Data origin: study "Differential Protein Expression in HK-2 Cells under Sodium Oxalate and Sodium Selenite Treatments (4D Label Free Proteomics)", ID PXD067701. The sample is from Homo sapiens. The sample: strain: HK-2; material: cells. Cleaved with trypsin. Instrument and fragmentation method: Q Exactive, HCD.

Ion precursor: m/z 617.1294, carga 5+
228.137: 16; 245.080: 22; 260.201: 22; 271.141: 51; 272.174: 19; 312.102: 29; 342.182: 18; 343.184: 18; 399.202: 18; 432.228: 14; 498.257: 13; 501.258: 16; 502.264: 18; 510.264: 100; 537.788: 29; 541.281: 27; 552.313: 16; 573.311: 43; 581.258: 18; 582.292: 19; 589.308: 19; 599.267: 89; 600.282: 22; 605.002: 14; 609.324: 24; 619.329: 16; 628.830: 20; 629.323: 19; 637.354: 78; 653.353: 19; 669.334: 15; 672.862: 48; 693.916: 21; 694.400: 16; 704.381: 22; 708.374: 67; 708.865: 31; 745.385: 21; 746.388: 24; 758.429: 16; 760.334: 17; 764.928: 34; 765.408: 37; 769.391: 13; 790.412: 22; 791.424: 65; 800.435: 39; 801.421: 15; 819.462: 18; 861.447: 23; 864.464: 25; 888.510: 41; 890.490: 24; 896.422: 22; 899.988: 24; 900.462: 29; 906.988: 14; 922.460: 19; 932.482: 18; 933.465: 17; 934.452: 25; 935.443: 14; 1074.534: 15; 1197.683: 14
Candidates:
#1 GAAAQGQTQTVAAQAQALAAQAAAAAHAAQAHR, probability 0.90
Calculated monoisotopic mass: 3080.5612 Da
Matched intensity: 31%
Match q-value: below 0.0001
Species: Homo sapiens
Neutral mass: 3080.611 Da
Order taken from the database: G1-A4, G6-Q14, A20-Q21, A28-R33
Fragment ions: 271.141 b4 | 342.182 int. AAAQ | 399.202 b5 | 502.264 y10^2 | 537.788 y11^2 | 573.311 y12^2 | 628.830 y13-NH3^2 | 653.353 y6 | 672.862 y14^2 | 708.374 y15^2 | 764.928 y16^2 | 790.412 y7 | 800.435 y17^2 | 861.447 y8 | 864.464 y18^2 | 896.422 b10-H2O | 899.988 y19^2 | 932.482 y9